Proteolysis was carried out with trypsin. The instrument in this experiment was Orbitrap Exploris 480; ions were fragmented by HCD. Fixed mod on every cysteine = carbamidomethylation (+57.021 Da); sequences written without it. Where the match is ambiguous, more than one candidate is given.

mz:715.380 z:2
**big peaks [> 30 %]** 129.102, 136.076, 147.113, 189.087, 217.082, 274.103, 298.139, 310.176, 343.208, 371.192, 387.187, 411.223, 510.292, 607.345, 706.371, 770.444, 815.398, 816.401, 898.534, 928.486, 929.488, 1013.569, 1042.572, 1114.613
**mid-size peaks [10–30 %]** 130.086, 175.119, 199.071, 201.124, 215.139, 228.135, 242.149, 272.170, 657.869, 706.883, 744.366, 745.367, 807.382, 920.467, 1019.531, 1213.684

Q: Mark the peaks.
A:
147.113  y1 +K
310.176  y2 +Y
411.223  y3 +T
510.292  y4 +V
770.444  y6 +FI
898.534  y7 +K
1013.569  y8 +D
1114.613  y9 +T
1213.684  y10 +V
607.345  y10^2+
657.869  y11^2+ +T
217.082  b2 +DT
807.382  b7
920.467  b8 +I
1019.531  b9 +V
129.102  y1-18
130.086  y1-17
199.071  b2-18
298.139  b3-18
189.087  a2
706.371  p-18^2+
201.124  internal TV
136.076  Imm-Y

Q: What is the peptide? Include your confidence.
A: DTVTDKFIVTYK - 99%

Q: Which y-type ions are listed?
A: y1, y2, y3, y4, y6, y7, y8, y9, y10 and y11.

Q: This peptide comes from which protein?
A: Sarcosine oxidase delta subunit (soxD1, Q1MBS0, Rhizobium johnstonii), residues 73 to 84 (not unique: other genes encoding it, 8).

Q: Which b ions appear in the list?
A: b2, b7, b8 and b9.